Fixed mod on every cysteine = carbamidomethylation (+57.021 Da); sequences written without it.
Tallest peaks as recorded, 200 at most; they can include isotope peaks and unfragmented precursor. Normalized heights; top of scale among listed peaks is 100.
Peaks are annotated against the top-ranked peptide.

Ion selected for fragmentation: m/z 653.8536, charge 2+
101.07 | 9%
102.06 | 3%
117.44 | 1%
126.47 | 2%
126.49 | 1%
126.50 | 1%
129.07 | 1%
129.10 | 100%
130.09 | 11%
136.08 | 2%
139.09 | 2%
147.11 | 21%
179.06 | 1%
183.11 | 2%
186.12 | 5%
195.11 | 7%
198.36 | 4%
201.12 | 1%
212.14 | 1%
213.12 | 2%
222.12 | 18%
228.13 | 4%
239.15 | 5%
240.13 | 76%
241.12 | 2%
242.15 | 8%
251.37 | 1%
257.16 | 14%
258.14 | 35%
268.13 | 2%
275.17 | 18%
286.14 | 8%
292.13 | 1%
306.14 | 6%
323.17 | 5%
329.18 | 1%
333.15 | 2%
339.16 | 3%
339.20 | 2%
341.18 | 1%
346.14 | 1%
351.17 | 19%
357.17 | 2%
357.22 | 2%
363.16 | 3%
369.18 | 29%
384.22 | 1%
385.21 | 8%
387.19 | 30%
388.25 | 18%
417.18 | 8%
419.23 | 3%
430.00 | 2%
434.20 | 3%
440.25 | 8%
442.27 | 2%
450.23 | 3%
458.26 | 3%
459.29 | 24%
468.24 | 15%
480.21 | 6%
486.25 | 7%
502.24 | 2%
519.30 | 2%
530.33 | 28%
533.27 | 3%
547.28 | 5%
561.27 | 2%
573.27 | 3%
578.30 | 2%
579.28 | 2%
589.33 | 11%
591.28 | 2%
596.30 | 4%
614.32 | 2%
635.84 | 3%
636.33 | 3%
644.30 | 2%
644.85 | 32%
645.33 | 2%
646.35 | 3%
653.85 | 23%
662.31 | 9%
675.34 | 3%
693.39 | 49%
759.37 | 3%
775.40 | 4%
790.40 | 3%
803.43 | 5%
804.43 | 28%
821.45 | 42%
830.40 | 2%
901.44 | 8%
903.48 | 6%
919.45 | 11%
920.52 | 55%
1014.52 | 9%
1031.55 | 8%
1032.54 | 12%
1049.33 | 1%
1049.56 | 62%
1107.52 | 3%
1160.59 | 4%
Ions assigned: [(147.11, "y1"), (275.17, "y2"), (388.25, "y3"), (459.29, "y4"), (530.33, "y5"), (693.39, "y6"), (821.45, "y7"), (920.52, "y8"), (1049.56, "y9"), (589.33, "y10(2+)"), (258.14, "b2"), (387.19, "b3"), (486.25, "b4"), (614.32, "b5"), (919.45, "b8"), (1032.54, "b9"), (1160.59, "b10"), (129.10, "y1-H2O"), (130.09, "y1-NH3"), (257.16, "y2-H2O"), (442.27, "y4-NH3"), (804.43, "y7-NH3"), (1031.55, "y9-H2O"), (240.13, "b2-H2O"), (241.12, "b2-NH3"), (369.18, "b3-H2O"), (468.24, "b4-H2O"), (596.30, "b5-H2O"), (759.37, "b6-H2O"), (830.40, "b7-H2O"), (901.44, "b8-H2O"), (1014.52, "b9-H2O"), (102.06, "a1"), (458.26, "a4"), (644.85, "prec-H2O(2+)"), (645.33, "prec-NH3(2+)"), (653.85, "prec(2+)"), (228.13, "int VQ"), (242.15, "int LQ"), (292.13, "int QY"), (306.14, "int YAA"), (357.17, "int EVQ"), (363.16, "int QYA"), (384.22, "int AALQ"), (419.23, "int YAAL"), (434.20, "int QYAA"), (101.07, "immonium Q"), (136.08, "immonium Y")]
Candidate: EKEVQYAALQK - 99%
Elemental formula: C58H95N15O19
Theoretical neutral mass: 1305.6929 Da
Backbone bonds with an ion: 10 of 10
Source protein: Protein BZZ1 (SMACR_03228, A0A8S8ZU97)
Location: 145-155
Species: Sordaria macrospora
Measured neutral mass: 1305.693 Da
Stretches of unproven order: none

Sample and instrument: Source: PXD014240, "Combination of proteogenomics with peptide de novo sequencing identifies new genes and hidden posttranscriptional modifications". The origin of the sample is Sordaria macrospora. Conditions of this sample: strain: R19027 (wild type); genotype: wild type; genome: PRJNA391581; material: mycelium; time: 7 days; medium: BMM liquid medium; method: trypsin digestion, pH 8. Protein digestion was performed with trypsin.